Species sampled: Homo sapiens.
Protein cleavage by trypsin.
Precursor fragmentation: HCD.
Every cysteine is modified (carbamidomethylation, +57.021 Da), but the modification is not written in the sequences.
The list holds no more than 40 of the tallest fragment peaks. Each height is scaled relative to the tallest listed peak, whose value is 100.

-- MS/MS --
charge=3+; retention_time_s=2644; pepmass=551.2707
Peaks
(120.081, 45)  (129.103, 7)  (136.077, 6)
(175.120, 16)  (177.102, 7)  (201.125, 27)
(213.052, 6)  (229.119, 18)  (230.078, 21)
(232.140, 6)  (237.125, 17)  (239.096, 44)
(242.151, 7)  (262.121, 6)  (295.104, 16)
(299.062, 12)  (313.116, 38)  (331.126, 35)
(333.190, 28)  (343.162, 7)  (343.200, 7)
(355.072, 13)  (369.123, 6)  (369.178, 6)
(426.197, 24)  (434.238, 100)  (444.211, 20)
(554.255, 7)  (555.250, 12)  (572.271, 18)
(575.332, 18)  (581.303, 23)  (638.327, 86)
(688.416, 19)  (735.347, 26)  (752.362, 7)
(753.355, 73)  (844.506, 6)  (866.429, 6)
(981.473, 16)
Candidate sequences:
1. DNTLQVDIN[Deamidated]GFTTGR	99%
Modifications: deamidation on N9 | Monoisotopic mass: 1650.7849 Da | Source protein: Transforming growth factor beta-1 proprotein (TGFB1, P01137)
Peak assignments: y1 = 175.12, y2 = 232.14, y3 = 333.19, y4 = 434.24, y5 = 581.30, y6 = 638.33, y7 = 753.36, y8 = 866.43, y9 = 981.47, b2 = 230.08, b3 = 331.13, b4 = 444.21, b5 = 572.27, y7-H2O = 735.35, b2-NH3 = 213.05, b3-H2O = 313.12, b4-H2O = 426.20, b5-H2O = 554.26, b5-NH3 = 555.25, int DI-CO = 201.13, int DI = 229.12, int LQ = 242.15, int QVD = 343.16, int TLQ = 343.20, immonium F = 120.08